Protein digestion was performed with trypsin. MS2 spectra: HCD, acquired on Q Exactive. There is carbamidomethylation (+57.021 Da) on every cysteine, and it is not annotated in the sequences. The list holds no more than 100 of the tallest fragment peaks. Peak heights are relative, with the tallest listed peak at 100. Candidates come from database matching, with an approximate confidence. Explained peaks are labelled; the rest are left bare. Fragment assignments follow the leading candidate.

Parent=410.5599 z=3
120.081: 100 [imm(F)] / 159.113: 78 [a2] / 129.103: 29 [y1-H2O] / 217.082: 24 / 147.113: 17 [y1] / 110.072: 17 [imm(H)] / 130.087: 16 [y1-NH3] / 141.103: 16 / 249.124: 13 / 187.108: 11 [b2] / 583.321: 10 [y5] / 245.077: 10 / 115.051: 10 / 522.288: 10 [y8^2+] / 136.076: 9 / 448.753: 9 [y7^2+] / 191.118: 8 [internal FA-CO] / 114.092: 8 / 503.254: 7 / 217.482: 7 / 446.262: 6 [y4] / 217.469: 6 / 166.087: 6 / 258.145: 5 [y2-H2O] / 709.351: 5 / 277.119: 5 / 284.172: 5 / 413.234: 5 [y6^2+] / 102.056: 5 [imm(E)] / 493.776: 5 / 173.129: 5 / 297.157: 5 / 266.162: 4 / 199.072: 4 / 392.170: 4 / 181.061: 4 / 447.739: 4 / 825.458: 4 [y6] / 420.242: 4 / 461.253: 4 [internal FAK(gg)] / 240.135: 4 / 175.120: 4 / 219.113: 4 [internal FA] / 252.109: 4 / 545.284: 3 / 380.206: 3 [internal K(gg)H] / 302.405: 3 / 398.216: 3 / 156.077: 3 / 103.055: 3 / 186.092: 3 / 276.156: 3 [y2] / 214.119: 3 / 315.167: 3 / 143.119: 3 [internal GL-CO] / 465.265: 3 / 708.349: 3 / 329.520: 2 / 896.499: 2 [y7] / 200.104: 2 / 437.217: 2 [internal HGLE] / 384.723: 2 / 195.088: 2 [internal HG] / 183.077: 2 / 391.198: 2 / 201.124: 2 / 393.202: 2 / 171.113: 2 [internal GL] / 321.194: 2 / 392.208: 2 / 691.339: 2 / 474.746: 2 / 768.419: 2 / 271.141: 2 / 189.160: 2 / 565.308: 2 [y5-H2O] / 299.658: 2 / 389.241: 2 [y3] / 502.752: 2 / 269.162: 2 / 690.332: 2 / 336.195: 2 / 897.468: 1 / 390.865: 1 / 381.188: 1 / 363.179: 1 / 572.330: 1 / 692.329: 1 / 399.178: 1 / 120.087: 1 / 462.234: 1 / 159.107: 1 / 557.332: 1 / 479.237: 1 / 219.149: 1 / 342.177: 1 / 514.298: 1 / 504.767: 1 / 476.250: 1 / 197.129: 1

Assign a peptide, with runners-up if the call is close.
SVFAK(gg)HGLEK (confidence 99%)